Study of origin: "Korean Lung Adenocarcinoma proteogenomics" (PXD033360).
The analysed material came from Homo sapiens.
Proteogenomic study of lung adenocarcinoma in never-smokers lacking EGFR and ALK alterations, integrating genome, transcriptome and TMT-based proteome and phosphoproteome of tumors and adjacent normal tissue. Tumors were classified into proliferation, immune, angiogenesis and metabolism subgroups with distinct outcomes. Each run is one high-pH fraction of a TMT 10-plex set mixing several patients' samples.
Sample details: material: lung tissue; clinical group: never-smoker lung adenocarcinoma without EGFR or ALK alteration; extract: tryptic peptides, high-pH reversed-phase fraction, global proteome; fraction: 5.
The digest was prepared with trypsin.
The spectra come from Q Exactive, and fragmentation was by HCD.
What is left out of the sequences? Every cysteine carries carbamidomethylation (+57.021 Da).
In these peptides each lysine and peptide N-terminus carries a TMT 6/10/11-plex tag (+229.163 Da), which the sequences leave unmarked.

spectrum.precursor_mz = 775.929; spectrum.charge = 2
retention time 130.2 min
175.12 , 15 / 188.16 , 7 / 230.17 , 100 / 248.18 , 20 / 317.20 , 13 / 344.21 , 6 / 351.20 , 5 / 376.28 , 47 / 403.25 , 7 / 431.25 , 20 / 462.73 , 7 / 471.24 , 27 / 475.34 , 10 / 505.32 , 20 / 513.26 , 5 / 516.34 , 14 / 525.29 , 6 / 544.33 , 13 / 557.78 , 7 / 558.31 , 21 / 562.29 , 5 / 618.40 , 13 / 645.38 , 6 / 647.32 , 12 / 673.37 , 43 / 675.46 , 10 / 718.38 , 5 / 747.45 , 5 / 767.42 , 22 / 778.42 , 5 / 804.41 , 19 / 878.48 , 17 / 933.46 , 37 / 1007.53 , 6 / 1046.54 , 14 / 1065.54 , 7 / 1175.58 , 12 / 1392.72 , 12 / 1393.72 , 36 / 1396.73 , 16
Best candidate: SNLEMEIEK (99%)
Elemental formula: C61[13C]8H117N13[15N]2O22S | Calculated monoisotopic mass: 1549.8427 Da | Bonds covered: 8 of 8 | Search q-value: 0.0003 | Protein match: CD2-associated protein (CD2AP, Q9Y5K6) | Location: 623-631 | Organism: Homo sapiens | Neutral mass: 1549.843 Da | Order not shown by the fragments: none
Fragment assignments:
230.17 intact tag
317.20 b1
376.28 y1
403.25 a2
431.25 b2
505.32 y2
516.34 a3
544.33 b3
618.40 y3
645.38 a4
673.37 b4
747.45 y4
767.42 precursor-17^2
804.41 b5
878.48 y5
933.46 b6
1007.53 y6
1046.54 b7
1175.58 b8